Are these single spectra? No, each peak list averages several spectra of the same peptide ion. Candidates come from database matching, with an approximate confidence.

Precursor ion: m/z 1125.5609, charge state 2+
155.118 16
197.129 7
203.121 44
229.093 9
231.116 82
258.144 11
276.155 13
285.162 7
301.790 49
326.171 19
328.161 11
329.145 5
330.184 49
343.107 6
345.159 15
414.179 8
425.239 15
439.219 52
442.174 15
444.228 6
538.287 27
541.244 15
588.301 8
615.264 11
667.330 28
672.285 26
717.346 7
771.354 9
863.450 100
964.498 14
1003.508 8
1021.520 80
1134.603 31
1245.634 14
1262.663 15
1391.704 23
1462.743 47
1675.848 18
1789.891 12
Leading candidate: VMVMNGGVAEQIGTPVEVYEK - 99%
Mods: none
Elemental formula: C98H160N24O32S2
Explained intensity: 87%
Protein: sn-glycerol-3-phosphate import ATP-binding protein UgpC (ugpC, P10907)
Protein positions: 205-225
Taxon: Escherichia coli
Order not fixed by the main ion series: V1-M2, G6-V8, P15-V16, E20-K21
Ion assignments: 197.129: int(PV), 203.121: a2, 229.093: int(NGG), 231.116: b2, 258.144: y2-H2O, 276.155: y2, 326.171: int(PVE), 328.161: int(NGGV), 329.145: int(AEQ), 330.184: b3, 345.159: int(VMN), 425.239: int(PVEV), 439.219: y3, 538.287: y4, 588.301: int(PVEVY), 615.264: b6-NH3, 667.330: y5, 672.285: b7-NH3, 717.346: int(PVEVYE), 771.354: b8-NH3, 863.450: y7, 964.498: y8, 1003.508: y9-H2O, 1021.520: y9, 1134.603: y10, 1245.634: y11-NH3, 1262.663: y11, 1391.704: y12, 1462.743: y13, 1675.848: y16, 1789.891: y17

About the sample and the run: Species: Escherichia coli. Fragmentation type: HCD.